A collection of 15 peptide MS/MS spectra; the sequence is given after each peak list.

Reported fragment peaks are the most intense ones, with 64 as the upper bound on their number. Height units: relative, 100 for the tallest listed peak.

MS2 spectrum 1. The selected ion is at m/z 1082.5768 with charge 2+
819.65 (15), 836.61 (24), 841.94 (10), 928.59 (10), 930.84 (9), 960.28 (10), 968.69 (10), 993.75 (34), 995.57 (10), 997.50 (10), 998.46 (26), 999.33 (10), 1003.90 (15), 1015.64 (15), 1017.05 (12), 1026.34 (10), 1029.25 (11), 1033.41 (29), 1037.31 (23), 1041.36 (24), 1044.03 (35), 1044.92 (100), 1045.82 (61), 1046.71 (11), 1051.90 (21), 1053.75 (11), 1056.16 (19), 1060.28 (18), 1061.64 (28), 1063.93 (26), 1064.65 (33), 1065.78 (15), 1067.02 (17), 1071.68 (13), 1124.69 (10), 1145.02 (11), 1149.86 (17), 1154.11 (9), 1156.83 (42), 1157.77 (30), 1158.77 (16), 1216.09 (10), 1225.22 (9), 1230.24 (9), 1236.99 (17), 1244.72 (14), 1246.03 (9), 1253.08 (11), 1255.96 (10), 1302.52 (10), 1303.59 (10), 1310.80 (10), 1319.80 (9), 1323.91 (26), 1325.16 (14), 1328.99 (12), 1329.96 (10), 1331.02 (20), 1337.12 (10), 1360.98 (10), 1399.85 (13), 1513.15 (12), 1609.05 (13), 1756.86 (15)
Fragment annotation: 836.61: y8, 1149.86: y11, 1236.99: y12, 1323.91: y13, 1609.05: y16, 1026.34: y20++, 928.59: b9, 1015.64: b10, 1328.99: b13, 1399.85: b14, 1513.15: b15, 819.65: y8-NH3, 1329.96: b13 13C
Likeliest peptide: ILESLGEVSSSLIALSEAM[+15.9949]AK [90%]
Chemical formula: C93H162N22O34S | Mass error: +2.1 ppm | Taxon: Selaginella moellendorffii | Order not shown by the fragments: L2-L5, G6-V8, S11-I13, S16-K21

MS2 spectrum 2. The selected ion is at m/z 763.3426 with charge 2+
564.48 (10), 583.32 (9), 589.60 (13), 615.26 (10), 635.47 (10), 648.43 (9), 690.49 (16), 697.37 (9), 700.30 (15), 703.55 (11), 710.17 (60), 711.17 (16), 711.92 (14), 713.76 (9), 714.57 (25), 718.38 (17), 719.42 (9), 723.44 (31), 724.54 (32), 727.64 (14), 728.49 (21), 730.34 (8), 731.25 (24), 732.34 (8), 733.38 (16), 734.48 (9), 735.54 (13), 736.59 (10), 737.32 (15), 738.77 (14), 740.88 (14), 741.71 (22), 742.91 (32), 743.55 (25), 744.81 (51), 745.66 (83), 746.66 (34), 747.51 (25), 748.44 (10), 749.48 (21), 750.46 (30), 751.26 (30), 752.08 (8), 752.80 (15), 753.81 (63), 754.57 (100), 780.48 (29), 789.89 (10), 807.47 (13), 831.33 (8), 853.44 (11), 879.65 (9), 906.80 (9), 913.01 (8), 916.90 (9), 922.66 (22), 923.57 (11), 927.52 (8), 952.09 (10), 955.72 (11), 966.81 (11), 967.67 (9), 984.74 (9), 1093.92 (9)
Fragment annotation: 780.48: y7, 754.57: p-H2O++
Likeliest peptide: EMADLSVSETSSNR [90%]
Chemical formula: C59H100N18O27S | Mass error: -1.3 ppm | Taxon: Selaginella moellendorffii | Order not shown by the fragments: E1-V7, S8-R14

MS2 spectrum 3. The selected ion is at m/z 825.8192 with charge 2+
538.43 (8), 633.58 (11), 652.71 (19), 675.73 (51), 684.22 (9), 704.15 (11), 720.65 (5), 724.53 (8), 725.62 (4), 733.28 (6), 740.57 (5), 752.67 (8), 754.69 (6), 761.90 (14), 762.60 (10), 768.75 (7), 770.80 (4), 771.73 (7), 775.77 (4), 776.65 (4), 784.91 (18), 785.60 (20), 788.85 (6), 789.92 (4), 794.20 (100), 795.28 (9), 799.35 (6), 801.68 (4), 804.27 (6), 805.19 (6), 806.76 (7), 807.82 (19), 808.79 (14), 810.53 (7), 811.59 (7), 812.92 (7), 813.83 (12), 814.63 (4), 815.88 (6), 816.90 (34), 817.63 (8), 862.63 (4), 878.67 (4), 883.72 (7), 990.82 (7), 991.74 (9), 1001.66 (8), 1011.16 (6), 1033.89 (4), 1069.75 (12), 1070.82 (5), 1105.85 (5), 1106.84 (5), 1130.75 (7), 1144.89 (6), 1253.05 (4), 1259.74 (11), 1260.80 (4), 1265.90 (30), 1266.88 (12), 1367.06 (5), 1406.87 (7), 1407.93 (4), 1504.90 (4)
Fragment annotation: 538.43: y4, 724.53: y5, 1001.66: y7, 1130.75: y8, 1259.74: y9, 1406.87: y10, 704.15: y10++, 752.67: y11++, 1504.90: b11, 816.90: p-H2O++, 725.62: y5 13C, 1260.80: y9 13C, 1407.93: y10 13C
Likeliest peptide: M[+15.9949]PM[+15.9949]EENYWEMMK [90%]
Chemical formula: C70H103N15O23S4 | Mass error: +0.3 ppm | Order not shown by the fragments: N6-Y7, E9-M11

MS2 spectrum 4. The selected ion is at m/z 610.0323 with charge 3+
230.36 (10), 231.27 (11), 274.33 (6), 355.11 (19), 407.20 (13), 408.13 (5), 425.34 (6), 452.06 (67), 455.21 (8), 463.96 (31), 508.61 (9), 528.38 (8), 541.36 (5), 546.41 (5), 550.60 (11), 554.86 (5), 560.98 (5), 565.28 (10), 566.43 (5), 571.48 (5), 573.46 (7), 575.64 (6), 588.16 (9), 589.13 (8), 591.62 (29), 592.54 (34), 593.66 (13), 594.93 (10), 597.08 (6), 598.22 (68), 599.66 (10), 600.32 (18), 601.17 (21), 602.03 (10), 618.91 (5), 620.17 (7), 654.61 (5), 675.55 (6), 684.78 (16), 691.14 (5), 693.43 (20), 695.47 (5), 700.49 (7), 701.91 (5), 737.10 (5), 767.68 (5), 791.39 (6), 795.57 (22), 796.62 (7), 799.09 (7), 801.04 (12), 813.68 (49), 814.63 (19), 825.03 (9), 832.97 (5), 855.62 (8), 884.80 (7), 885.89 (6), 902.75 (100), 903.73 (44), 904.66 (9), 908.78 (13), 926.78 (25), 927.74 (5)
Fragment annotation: 902.75: y8, 452.06: y8++, 508.61: y9++, 565.28: y10++, 700.49: b6, 813.68: b7, 926.78: b8, 463.96: b8++, 425.34: b4-H2O, 795.57: b7-H2O, 908.78: b8-H2O, 814.63: b7 13C, 903.73: y8 13C, 927.74: b8 13C
Likeliest peptide: EVTIEQLLPTFLALLK [90%]
Chemical formula: C87H146N18O24 | Mass error: -0.4 ppm | Taxon: Selaginella moellendorffii | Order not shown by the fragments: E1-Q6, P9-K16

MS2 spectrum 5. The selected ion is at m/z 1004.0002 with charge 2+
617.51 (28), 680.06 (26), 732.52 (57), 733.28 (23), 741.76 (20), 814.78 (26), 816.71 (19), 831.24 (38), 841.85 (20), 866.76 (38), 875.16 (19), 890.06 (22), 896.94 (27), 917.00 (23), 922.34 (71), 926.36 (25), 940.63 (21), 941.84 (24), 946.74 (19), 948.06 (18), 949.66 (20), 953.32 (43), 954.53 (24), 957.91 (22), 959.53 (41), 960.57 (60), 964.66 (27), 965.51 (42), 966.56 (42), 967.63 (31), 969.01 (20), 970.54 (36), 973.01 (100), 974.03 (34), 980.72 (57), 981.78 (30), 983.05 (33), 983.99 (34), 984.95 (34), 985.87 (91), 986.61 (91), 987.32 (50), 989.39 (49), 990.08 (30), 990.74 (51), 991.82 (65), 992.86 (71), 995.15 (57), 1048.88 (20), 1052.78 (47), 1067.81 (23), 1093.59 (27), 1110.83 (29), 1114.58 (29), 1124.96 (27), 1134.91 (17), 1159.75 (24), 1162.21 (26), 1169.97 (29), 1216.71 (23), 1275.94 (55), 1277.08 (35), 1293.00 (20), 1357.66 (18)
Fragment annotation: 1048.88: y10, 1275.94: y12, 926.36: y17++, 617.51: b5, 732.52: b6, 959.53: b8, 1159.75: b10, 1357.66: b12-H2O, 995.15: p-H2O++, 1277.08: y12 13C
Likeliest peptide: RDETDDKVTVESAEATLK [90%]
Chemical formula: C82H139N23O35 | Mass error: +2.7 ppm | Order not shown by the fragments: D2-D5, K7-V8, T9-V10, E11-K18

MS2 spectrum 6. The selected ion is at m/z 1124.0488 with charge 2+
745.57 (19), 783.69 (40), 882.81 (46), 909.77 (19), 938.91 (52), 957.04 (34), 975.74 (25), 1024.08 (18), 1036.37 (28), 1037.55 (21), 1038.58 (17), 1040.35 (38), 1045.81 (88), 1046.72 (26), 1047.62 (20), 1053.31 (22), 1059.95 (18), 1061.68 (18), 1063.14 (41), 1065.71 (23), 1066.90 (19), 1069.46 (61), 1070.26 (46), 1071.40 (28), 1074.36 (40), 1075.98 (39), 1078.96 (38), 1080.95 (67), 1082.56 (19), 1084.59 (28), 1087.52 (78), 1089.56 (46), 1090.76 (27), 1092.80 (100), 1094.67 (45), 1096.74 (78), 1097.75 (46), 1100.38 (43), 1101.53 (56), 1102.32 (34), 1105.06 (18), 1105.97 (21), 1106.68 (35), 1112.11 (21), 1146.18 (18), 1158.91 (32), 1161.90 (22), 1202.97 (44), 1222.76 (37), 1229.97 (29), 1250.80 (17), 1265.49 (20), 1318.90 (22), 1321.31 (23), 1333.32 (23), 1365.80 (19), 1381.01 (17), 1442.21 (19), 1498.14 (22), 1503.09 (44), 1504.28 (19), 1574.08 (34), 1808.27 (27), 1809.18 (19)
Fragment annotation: 783.69: y7, 882.81: y8, 1045.81: y9, 1158.91: y10, 1229.97: y11, 1503.09: y14, 1574.08: y15, 745.57: b7, 1089.56: b11, 1202.97: b12, 1365.80: b13, 1808.27: b17, 1046.72: y9 13C, 1090.76: b11 13C, 1504.28: y14 13C, 1809.18: b17 13C
Likeliest peptide: VM[+15.9949]GELQASGEAIYVDDIPAPR [90%]
Chemical formula: C97H155N25O34S | Mass error: -2.6 ppm | Order not shown by the fragments: V1-Q6, S8-E10, D15-I17, P18-R21

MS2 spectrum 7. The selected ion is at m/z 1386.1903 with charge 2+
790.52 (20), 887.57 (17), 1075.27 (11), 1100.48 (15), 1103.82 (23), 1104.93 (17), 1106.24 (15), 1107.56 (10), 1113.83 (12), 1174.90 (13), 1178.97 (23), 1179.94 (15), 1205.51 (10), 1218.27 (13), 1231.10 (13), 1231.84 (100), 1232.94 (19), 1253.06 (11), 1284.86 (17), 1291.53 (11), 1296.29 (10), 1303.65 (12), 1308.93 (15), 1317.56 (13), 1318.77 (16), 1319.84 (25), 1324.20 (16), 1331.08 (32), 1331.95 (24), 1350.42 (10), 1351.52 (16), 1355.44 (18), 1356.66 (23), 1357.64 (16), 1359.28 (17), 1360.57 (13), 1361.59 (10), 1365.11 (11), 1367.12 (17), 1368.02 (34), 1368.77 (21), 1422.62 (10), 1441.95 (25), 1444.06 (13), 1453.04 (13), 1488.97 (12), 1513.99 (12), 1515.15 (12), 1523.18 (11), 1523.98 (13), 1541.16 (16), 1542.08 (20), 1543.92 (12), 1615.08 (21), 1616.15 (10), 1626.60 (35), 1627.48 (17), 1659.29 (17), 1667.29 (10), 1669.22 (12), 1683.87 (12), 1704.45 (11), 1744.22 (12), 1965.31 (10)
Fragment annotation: 790.52: y6, 1103.82: y9, 1174.90: y10, 1231.84: y11, 1331.08: y12, 1444.06: y13, 1615.08: y15, 1744.22: y16, 1441.95: b13, 1523.98: b14-NH3, 887.57: a8, 1104.93: y9 13C, 1232.94: y11 13C, 1331.95: y12 13C, 1616.15: y15 13C
Likeliest peptide: DVMDIVQNLEGNIVGADVVEFNPQR [90%]
Chemical formula: C119H191N33O41S | Mass error: +2.3 ppm | Order not shown by the fragments: D1-L9, G11-N12, D17-V19, E20-R25

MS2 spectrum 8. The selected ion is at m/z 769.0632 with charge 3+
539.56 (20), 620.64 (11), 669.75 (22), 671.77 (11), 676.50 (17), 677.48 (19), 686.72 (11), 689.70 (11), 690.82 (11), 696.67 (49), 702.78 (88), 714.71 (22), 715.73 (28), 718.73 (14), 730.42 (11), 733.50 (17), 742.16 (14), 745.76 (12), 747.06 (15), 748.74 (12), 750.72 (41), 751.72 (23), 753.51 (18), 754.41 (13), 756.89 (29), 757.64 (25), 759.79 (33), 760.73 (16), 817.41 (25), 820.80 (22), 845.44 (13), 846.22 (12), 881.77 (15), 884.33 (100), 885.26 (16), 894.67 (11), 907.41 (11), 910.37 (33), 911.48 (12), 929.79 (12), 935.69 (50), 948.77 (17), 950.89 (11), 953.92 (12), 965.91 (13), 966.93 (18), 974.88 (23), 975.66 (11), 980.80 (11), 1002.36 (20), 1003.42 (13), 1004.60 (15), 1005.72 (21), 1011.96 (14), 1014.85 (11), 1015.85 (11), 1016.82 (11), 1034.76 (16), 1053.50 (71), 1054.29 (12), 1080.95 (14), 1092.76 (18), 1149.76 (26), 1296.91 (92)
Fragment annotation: 676.50: y6, 948.77: y9, 1005.72: y10, 1092.76: y11, 750.72: y14++, 884.33: y17++, 1004.60: y20++, 1053.50: y21++, 539.56: b6, 929.79: b19++, 935.69: b10-H2O
Likeliest peptide: TVPAAVPGIM[+15.9949]FLSGGQSEVEATK [90%]
Chemical formula: C101H165N25O34S | Mass error: +0.3 ppm | Order not shown by the fragments: T1-V2, A4-V6, P7-I9, M10-L12, G15-S17, E18-V19, E20-K23

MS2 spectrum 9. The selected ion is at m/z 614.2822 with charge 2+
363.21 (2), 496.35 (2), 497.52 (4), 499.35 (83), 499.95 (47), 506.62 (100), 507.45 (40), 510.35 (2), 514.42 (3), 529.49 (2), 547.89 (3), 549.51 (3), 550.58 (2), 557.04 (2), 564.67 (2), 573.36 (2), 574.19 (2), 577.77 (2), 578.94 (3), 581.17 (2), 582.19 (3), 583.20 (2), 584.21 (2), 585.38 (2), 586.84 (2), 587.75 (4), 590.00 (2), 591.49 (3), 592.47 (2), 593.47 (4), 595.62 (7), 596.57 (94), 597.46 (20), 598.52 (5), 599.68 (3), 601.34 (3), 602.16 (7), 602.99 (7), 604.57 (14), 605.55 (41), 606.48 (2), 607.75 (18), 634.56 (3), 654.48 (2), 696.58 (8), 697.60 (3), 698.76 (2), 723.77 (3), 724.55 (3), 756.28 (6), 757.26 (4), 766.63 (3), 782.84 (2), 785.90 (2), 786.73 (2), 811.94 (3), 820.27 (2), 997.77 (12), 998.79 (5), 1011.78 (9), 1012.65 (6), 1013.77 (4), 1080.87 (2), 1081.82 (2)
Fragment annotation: 510.35: y4, 696.58: y6, 997.77: y9, 499.35: y9++, 514.42: b5-H2O, 605.55: p-H2O++, 697.60: y6 13C, 998.79: y9 13C
Likeliest peptide: ETPGM[+15.9949]VSFSEK [99%]
Chemical formula: C52H82N12O20S | Mass error: +0.8 ppm | Taxon: Selaginella moellendorffii | Order not shown by the fragments: E1-T2, P3-M5, V6-S7, F8-K11

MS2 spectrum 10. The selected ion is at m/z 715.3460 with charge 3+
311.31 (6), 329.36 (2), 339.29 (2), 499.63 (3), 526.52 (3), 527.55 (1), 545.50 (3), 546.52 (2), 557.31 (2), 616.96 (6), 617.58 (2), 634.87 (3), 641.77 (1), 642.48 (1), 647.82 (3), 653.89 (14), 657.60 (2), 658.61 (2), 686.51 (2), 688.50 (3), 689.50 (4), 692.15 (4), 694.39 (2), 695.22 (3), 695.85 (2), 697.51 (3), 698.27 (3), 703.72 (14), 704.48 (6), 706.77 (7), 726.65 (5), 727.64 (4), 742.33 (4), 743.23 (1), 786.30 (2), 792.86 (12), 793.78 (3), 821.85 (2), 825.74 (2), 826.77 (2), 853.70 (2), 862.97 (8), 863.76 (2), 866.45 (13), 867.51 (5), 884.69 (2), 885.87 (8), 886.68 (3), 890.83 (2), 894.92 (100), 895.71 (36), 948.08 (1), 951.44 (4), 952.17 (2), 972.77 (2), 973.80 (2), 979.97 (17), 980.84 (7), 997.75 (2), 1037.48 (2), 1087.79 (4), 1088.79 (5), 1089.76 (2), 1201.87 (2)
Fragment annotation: 792.86: y14++, 894.92: y16++, 979.97: y18++, 653.89: y11-H2O++
Likeliest peptide: ADGLGM[+15.9949]TASIVDPDKFEFSK [90%]
Chemical formula: C94H146N22O33S | Mass error: +0.9 ppm | Order not shown by the fragments: A1-D2, G3-L4, G5-M6, T7-K20

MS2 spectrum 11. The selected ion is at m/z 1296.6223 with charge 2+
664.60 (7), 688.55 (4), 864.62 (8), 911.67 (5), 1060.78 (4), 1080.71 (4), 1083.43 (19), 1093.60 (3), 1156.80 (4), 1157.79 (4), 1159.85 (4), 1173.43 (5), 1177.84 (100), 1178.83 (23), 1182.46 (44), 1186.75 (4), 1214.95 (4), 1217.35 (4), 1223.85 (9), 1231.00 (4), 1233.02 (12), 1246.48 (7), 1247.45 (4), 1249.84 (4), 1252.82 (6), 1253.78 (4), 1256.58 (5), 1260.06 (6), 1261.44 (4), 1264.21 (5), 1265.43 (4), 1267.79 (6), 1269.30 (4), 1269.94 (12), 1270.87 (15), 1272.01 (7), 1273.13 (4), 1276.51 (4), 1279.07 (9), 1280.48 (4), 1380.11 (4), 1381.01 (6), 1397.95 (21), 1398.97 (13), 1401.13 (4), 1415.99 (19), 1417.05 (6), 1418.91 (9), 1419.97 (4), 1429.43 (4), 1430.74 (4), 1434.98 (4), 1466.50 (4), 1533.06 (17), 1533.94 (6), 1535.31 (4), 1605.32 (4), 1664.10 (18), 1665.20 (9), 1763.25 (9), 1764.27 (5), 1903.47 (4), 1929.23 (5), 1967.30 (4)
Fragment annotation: 664.60: y6, 864.62: y8, 1080.71: y10, 1177.84: y11, 1418.91: y13, 1533.06: y14, 1664.10: y15, 1763.25: y16, 1967.30: y18, 1083.43: y20++, 1182.46: y22++, 1233.02: y23++, 1261.44: y24++, 1060.78: b11, 1415.99: b14, 1929.23: b19, 1159.85: y11-H2O, 1223.85: y23-H2O++, 911.67: b10-H2O, 1156.80: b12-H2O, 1269.94: b13-H2O, 1270.87: b13-NH3, 1397.95: b14-H2O, 1178.83: y11 13C, 1272.01: b13-NH3 13C, 1417.05: b14 13C, 1419.97: y13 13C, 1533.94: y14 13C, 1665.20: y15 13C, 1764.27: y16 13C
Likeliest peptide: AGTPTPTGFVMNLQPSEAEAGFDVR [99%]
Chemical formula: C113H174N30O38S | Mass error: -1.0 ppm | Order not shown by the fragments: P4-T5, P6-T7, G8-F9, L13-Q14, S16-E17, A18-E19, A20-R25

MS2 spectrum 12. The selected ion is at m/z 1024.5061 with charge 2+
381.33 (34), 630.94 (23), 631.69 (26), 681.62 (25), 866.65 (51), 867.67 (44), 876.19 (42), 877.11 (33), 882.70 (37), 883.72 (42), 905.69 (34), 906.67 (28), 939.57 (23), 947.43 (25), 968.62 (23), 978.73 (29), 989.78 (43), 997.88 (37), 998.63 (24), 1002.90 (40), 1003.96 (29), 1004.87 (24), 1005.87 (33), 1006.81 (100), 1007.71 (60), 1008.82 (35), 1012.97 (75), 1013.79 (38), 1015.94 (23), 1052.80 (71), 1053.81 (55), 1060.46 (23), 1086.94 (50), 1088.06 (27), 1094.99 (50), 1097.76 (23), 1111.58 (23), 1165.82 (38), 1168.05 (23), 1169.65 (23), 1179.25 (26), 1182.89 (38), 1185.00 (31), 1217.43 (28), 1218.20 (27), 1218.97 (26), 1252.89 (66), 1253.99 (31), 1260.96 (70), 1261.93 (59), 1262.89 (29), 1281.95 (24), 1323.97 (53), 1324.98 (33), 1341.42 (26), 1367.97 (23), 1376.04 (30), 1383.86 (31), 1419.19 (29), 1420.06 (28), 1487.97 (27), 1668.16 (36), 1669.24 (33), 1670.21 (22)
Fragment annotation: 681.62: y5, 866.65: y7, 1052.80: y8, 1165.82: y9, 1252.89: y10, 1323.97: y11, 939.57: y15++, 883.72: b8, 1182.89: b10, 1367.97: b12, 1668.16: b14, 978.73: b9-H2O, 1015.94: p-H2O++, 1053.81: y8 13C, 1253.99: y10 13C, 1324.98: y11 13C, 1669.24: b14 13C
Likeliest peptide: AVLDYYASLWNANWPHK [99%]
Chemical formula: C98H134N24O25 | Mass error: +1.2 ppm | Order not shown by the fragments: A1-V2, L3-Y6, N11-A12, N13-W14, P15-K17

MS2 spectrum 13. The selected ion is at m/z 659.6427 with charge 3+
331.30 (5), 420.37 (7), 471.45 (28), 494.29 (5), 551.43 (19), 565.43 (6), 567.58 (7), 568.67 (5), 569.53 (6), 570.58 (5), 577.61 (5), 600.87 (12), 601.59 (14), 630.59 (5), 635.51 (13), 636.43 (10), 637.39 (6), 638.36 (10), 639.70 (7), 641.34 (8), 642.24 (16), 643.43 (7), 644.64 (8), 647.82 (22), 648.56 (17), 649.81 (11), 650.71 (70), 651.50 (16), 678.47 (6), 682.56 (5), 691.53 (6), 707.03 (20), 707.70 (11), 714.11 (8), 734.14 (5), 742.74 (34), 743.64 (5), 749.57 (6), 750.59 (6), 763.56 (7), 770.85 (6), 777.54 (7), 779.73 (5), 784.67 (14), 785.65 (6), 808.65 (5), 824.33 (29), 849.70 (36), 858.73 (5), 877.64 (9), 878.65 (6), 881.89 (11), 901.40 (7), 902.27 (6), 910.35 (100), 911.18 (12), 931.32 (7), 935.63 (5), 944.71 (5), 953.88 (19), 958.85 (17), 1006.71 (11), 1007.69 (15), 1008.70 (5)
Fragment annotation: 420.37: y4, 600.87: y11++, 650.71: y12++, 707.03: y13++, 742.74: y14++, 824.33: y15++, 881.89: y16++, 910.35: y17++, 953.88: y18++, 494.29: b5, 678.47: b7, 777.54: b8, 849.70: b17-H2O++, 551.43: y10++ or y5
Likeliest peptide: ASGDYAIVVSHNPDMGTSR [99%]
Chemical formula: C82H129N25O30S | Mass error: +0.2 ppm | Taxon: Selaginella moellendorffii | Order not shown by the fragments: V9-M15, G16-R19

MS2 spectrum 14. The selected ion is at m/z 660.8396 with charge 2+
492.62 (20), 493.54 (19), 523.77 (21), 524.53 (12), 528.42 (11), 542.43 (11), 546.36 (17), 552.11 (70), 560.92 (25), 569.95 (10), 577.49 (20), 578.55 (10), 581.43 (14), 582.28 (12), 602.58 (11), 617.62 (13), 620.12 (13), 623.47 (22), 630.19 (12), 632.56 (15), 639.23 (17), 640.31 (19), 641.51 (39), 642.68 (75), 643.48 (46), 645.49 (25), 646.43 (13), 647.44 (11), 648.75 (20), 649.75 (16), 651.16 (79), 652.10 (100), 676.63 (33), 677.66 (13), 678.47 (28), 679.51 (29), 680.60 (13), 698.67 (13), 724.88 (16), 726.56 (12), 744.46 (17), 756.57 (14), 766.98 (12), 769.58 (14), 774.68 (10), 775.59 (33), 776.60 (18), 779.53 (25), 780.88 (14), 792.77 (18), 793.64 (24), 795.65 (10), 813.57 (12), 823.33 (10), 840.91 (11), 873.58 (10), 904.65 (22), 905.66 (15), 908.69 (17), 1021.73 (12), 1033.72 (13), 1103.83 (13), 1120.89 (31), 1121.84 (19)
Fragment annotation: 577.49: y5, 676.63: y6, 775.59: y7, 904.65: y8, 1033.72: y9, 1120.89: y10, 560.92: y10++, 546.36: b5, 645.49: b6, 744.46: b7, 873.58: b8, 528.42: b5-H2O, 726.56: b7-H2O, 652.10: p-H2O++, 646.43: b6 13C, 677.66: y6 13C, 776.60: y7 13C, 905.66: y8 13C, 1121.84: y10 13C
Likeliest peptide: LSSEEVVEMVAK [99%]
Chemical formula: C56H97N13O21S | Mass error: +0.3 ppm | Order not shown by the fragments: L1-S2, M9-K12

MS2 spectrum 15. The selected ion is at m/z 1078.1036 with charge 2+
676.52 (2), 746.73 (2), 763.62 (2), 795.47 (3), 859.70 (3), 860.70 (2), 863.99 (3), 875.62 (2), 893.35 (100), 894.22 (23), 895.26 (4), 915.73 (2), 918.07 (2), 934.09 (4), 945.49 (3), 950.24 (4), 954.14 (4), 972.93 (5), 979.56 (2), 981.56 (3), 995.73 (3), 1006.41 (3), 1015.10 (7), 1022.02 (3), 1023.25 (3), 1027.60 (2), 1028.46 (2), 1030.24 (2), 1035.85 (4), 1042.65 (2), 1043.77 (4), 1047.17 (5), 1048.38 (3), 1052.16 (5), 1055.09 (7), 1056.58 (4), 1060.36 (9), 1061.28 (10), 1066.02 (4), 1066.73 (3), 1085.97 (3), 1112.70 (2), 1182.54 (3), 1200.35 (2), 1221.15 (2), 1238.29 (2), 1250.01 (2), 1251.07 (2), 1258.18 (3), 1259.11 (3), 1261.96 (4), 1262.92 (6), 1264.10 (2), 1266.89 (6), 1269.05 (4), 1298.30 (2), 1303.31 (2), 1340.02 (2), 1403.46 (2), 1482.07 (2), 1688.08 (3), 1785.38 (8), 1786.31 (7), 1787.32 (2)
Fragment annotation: 746.73: y7, 859.70: y8, 972.93: y9, 1043.77: y10, 1261.96: y12, 1688.08: y16, 893.35: y17++, 1112.70: b11, 676.52: b7-H2O
Likeliest peptide: LSGLPPETVFAALLNDSLVAK [90%]
Chemical formula: C99H163N23O30 | Mass error: -0.5 ppm | Order not shown by the fragments: L1-L4, P6-V9, F10-A11, N15-K21

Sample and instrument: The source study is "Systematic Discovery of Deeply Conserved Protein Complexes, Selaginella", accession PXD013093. Organism: Selaginella moellendorffii. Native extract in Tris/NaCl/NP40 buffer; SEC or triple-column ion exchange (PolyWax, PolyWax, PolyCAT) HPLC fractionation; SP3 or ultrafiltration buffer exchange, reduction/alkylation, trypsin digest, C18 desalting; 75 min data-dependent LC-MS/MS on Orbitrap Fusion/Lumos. The proteins had been digested by trypsin. MS/MS acquired on Orbitrap Fusion Lumos. Expect fragment mass errors of up to 0.5 m/z.